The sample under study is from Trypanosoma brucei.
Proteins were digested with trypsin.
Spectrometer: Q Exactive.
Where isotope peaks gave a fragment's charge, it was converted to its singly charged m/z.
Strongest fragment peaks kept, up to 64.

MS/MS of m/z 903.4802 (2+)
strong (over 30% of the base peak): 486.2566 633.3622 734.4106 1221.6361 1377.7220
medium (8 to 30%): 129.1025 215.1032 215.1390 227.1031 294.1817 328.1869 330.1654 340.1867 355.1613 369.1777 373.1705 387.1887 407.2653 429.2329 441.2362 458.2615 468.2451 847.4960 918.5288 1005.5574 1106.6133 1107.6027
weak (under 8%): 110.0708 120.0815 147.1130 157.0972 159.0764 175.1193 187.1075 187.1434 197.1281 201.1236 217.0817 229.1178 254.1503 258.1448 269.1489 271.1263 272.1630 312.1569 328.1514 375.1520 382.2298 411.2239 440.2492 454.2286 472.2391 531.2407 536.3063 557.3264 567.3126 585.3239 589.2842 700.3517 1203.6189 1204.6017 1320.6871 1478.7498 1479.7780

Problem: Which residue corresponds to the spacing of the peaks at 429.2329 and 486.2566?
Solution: The gap equals 57.0237 and corresponds to glycine (G), which has a residue mass of 57.0215.

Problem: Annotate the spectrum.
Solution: 147.1130 y1 +K, 294.1817 y2 +F, 407.2653 y3 +I, 536.3063 y4 +E, 633.3622 y5 +P, 734.4106 y6 +T, 847.4960 y7 +I, 918.5288 y8 +A, 1005.5574 y9 +S, 1106.6133 y10 +T, 1221.6361 y11 +D, 1320.6871 y12 +V, 1377.7220 y13 +G, 215.1032 b2 +VD, 328.1869 b3 +L, 429.2329 b4 +T, 486.2566 b5 +G, 585.3239 b6 +V, 700.3517 b7 +D, 129.1025 y1-H2O, 1203.6189 y11-H2O, 1204.6017 y11-NH3, 411.2239 b4-H2O, 468.2451 b5-H2O, 567.3126 b6-H2O, 187.1075 a2, 458.2615 a5, 557.3264 a6, 157.0972 int(GV), 159.0764 int(TG), 187.1434 int(LT-CO), 197.1281 int(LT-H2O), 201.1236 int(DL-CO), 215.1390 int(LT), 217.0817 int(DT), 227.1031 int(PE), 229.1178 int(DL), 254.1503 int(LTG-H2O), 258.1448 int(TGV), 272.1630 int(LTG), 312.1569 int(DLT-H2O), 328.1514 int(TPE), 330.1654 int(DLT), 340.1867 int(PEI), 373.1705 int(TGVD), 375.1520 int(DTSA), 387.1887 int(DLTG), 441.2362 int(ITPE), 120.0815 Imm-F

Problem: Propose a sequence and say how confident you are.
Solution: VDLTGVDTSAITPEIFK
Probability correct: 99%

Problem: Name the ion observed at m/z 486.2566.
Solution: The ion b5 accounts for m/z 486.2566: the first 5 residues (VDLTG), charge 1+.

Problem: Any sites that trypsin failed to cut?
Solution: No site was missed.